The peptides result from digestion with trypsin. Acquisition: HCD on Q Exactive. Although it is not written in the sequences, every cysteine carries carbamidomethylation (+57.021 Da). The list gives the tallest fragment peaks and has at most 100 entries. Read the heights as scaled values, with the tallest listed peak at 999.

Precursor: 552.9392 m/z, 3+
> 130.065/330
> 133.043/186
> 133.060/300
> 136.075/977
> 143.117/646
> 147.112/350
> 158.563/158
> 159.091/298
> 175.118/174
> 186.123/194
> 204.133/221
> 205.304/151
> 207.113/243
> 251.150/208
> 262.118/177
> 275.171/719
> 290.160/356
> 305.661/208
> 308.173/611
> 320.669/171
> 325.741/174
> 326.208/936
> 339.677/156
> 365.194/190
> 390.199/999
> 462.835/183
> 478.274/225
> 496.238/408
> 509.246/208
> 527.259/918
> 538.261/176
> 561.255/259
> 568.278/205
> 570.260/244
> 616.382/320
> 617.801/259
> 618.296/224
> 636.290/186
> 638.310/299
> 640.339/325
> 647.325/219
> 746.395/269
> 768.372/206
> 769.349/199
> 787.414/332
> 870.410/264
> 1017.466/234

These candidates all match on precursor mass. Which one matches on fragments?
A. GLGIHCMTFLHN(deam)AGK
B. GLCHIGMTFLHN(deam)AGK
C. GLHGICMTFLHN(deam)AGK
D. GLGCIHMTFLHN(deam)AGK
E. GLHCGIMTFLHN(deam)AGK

Candidate C, GLHGICMTFLHN(deam)AGK. Tally of matched b and y ions: 13 for A, 12 for B, 15 for C, 12 for D and 13 for E.

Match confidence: 99%
Labelled peaks:
| m/z | ion |
|---|---|
| 147.112 | y(1) +K |
| 204.133 | y(2) +G |
| 275.171 | y(3) +A |
| 390.199 | y(4) +N(deam) |
| 527.259 | y(5) +H |
| 640.339 | y(6) +L |
| 320.669 | y(6)²⁺ |
| 787.414 | y(7) +F |
| 496.238 | y(13)³⁺ |
| 308.173 | b(3) +GLH |
| 365.194 | b(4) +G |
| 478.274 | b(5) +I |
| 638.310 | b(6) +C |
| 769.349 | b(7) +M |
| 870.410 | b(8) +T |
| 1017.466 | b(9) +F |
| 186.123 | y(2)-H2O |
| 290.160 | b(3)-H2O |
| 143.117 | a(2) |
| 251.150 | LH internal |
| 133.043 | imm. C(cam) |